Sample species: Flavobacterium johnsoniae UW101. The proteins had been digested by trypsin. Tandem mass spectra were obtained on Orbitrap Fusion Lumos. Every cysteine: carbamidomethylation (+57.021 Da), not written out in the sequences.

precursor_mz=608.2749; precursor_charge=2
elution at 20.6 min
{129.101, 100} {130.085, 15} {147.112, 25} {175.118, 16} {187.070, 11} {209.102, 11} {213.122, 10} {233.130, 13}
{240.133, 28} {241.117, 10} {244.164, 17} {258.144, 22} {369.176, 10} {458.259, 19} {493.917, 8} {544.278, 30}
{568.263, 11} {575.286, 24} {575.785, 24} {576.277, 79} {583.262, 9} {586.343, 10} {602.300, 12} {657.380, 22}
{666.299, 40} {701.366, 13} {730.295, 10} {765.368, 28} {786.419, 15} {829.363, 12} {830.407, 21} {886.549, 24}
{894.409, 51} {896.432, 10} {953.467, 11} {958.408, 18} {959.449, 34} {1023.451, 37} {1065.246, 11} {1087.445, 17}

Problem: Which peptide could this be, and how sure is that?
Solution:
1. KEEVM(+15.99)FM(+15.99)NR (confidence 99%)

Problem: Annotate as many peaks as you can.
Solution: 576.277 (precursor-CH4SO²⁺); 894.409 (y7-CH4SO); 666.299 (y5-CH4SO); 1023.451 (y8-CH4SO); 765.368 (y6-CH4SO); 240.133 (b2-H2O); 258.144 (b2); 958.408 (y7); 1087.445 (y8); 175.118 (y1); 829.363 (y6); 369.176 (b3-H2O); 730.295 (y5); 241.117 (b2-NH3); 583.262 (y4)

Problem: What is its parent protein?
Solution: Nucleoid-associated protein (Fjoh_4924, A5FA46), residues 232 to 240.

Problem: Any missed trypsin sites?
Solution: 1 skipped, after K1.

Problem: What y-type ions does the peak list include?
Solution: y1, y4, y5, y6, y7 and y8.

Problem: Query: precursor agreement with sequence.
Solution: Theoretical m/z = 608.2785, thus error = -5.9 ppm.